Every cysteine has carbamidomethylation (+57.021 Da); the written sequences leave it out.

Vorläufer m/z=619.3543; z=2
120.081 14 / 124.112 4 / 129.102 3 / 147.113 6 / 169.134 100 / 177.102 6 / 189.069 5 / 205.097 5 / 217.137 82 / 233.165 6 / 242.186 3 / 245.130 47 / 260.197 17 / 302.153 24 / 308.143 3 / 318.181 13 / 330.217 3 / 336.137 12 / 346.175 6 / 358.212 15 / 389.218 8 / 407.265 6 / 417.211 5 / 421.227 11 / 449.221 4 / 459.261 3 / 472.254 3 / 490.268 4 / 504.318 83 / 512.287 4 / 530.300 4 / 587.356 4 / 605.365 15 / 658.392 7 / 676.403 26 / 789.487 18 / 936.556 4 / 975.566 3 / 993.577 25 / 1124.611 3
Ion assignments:
| m/z | ion |
|---|---|
| 120.081 | imm(F) |
| 129.102 | y1-H2O |
| 147.113 | y1 |
| 177.102 | int GF-CO |
| 189.069 | int MG |
| 205.097 | int GF |
| 217.137 | a2 |
| 242.186 | y2-H2O |
| 245.130 | b2 |
| 260.197 | y2 |
| 302.153 | b3 |
| 318.181 | int GFI |
| 336.137 | int MGF |
| 346.175 | int TPF |
| 358.212 | int PFI |
| 389.218 | int GFIA |
| 407.265 | y3 |
| 417.211 | int ATPF |
| 421.227 | a4 |
| 449.221 | b4 |
| 459.261 | int TPFI |
| 504.318 | y4 |
| 587.356 | y5-H2O |
| 605.365 | y5 |
| 658.392 | y6-H2O |
| 676.403 | y6 |
| 789.487 | y7 |
| 936.556 | y8 |
| 975.566 | y9-H2O |
| 993.577 | y9 |
| 1124.611 | y10 |
Candidate: LMGFIATPFIK, probability 99%
Calculated monoisotopic mass: 1236.6941 Da; Mass error: -0.0 ppm; Share of listed intensity explained: 79%; Bonds covered: 10 of 10; Neutral mass: 1236.694 Da

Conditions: The spectra were recorded with HCD fragmentation. The sample consists of synthetic peptides.